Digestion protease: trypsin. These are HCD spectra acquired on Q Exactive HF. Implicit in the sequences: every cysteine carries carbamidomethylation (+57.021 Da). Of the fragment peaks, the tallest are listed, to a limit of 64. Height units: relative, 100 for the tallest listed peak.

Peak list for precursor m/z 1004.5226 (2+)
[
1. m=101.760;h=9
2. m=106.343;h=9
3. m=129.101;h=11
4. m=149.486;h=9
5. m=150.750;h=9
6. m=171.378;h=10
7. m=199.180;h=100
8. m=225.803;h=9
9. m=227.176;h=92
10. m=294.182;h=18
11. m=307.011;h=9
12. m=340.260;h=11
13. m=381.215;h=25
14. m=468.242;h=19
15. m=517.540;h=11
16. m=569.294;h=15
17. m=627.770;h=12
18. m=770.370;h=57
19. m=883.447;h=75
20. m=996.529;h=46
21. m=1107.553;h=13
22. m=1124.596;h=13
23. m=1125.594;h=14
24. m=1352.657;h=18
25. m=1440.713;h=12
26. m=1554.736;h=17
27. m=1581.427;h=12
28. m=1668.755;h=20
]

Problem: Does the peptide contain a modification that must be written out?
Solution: Modifications to report: none.

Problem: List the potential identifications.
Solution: ILLDNSNNQILSNTSSFK
Estimated probability: 99%

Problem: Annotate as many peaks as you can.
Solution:
199.180 a2
227.176 b2
883.447 y8
770.370 y7
996.529 y9
381.215 y3
468.242 y4
294.182 y2
569.294 y5
1125.594 b10
1107.553 y10-17
1124.596 y10
340.260 b3
129.101 y1-18

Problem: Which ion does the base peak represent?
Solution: The m/z 199.180 peak is a2, meaning the first 2 residues (IL), charge 1+, minus CO.

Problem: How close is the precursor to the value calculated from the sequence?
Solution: Error in ppm: +1.7 (calculated m/z 1004.5209).

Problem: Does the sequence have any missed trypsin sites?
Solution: Zero missed sites.